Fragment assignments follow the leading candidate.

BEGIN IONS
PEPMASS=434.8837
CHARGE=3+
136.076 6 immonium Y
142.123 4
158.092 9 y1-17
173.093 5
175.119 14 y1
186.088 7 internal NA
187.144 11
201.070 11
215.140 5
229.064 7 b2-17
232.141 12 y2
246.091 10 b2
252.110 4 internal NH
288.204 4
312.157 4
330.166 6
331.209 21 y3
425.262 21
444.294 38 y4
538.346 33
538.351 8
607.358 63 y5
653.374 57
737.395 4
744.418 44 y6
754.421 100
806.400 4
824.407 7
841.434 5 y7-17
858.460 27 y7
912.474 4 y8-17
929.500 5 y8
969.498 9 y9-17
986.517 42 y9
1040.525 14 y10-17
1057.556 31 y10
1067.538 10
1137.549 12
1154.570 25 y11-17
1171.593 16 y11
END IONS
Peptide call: MNAGANHYIVGR
Reliability: confident, 99%
Runners-up: none found
Calculated monoisotopic mass: 1301.6299 Da
Precursor mass error: -0.5 ppm
Matched intensity: 57%
Observed mass: 1301.629 Da
Stretches of unproven order: none

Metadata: The study covers Spodoptera frugiperda and Trichoplusia ni. Sample details: strain: High Five; material: cells; extract: tryptic peptides, high pH reversed-phase prefractionated; method: MaxQuant Andromeda peak list, HCD FTMS. Proteolysis: trypsin. These are deconvoluted peaks, so an ion of higher charge, the precursor included, can appear at its 1+ m/z.